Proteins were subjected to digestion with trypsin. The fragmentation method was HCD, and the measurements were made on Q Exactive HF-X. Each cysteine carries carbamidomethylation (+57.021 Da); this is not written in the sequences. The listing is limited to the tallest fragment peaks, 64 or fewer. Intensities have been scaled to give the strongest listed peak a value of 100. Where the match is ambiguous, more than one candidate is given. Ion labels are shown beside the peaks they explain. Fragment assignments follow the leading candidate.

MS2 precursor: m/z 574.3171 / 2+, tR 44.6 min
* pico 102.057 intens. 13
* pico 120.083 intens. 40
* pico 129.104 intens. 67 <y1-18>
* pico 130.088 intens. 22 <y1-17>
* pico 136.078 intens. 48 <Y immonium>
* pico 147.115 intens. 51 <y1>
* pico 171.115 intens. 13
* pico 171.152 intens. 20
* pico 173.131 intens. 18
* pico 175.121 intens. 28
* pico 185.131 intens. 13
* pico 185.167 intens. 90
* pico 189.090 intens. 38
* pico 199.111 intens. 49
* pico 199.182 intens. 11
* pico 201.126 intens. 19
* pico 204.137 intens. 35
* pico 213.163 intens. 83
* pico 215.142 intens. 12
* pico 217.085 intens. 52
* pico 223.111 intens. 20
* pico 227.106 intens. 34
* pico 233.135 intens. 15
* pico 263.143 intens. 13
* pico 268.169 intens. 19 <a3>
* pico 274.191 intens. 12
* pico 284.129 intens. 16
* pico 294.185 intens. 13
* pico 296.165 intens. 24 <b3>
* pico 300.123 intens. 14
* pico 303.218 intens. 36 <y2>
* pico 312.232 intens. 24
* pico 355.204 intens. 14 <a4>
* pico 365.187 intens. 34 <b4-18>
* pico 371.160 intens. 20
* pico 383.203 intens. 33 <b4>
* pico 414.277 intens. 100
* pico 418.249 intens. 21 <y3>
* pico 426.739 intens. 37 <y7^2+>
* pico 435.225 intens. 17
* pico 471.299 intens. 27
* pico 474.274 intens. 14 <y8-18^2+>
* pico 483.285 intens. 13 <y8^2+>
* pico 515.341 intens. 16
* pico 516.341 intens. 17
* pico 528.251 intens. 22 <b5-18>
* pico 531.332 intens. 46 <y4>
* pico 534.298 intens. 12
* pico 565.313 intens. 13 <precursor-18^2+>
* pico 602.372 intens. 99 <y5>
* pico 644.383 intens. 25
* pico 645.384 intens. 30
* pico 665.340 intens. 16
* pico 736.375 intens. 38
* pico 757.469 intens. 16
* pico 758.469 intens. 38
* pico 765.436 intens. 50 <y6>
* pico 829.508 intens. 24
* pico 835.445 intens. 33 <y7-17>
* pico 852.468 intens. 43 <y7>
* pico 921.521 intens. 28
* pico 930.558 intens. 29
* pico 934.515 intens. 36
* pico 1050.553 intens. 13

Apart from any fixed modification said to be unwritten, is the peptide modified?
Yes, this peptide has cyclisation to pyroglutamate on the N-terminus.

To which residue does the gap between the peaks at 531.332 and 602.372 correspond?
Gap of 71.040 observed, consistent with residue mass 71.037 for alanine (A).

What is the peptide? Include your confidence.
1) (-17.03)-QALSYALDRK (prob. 0.99)
Probable co-eluting peptide: VIVVAMVNSSK, 2+, precursor 573.84. Ions: b2 213.163, b3 312.232, y4 435.225, y5 534.298, y6 665.340, y7 736.375, y9 934.515